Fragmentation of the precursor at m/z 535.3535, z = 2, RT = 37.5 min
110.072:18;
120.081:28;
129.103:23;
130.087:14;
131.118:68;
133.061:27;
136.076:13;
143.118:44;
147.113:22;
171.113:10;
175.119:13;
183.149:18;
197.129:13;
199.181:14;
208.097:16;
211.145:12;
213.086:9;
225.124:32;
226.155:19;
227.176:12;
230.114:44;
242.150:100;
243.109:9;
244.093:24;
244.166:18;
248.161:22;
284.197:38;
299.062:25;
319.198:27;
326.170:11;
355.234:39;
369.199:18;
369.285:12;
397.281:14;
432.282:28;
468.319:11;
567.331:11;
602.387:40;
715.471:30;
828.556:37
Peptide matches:
- LQLIGILATK - near certain, 99%
Chemical formula: C50H92N12O13 | Matched intensity: 57%
Ion assignments: 147.113 = y1 +K; 248.161 = y2 +T; 319.198 = y3 +A; 432.282 = y4 +L; 602.387 = y6 +GI; 715.471 = y7 +I; 828.556 = y8 +L; 242.150 = b2 +LQ; 355.234 = b3 +L; 468.319 = b4 +I; 129.103 = y1-H2O; 130.087 = y1-NH3; 225.124 = b2-NH3; 143.118 = internal IG-CO; 171.113 = internal IG; 199.181 = internal LI-CO; 227.176 = internal LI; 284.197 = internal LIG; 397.281 = internal LIGI

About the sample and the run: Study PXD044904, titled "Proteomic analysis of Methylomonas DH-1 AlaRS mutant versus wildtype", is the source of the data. Organism: Methylomonas sp. Recorded for this sample: strain: DH-1; material: cells; medium: nitrate mineral salts medium with 20% methane. Protein digestion was performed with trypsin. The peptide ions were fragmented by HCD; the mass spectrometer was Q Exactive Plus.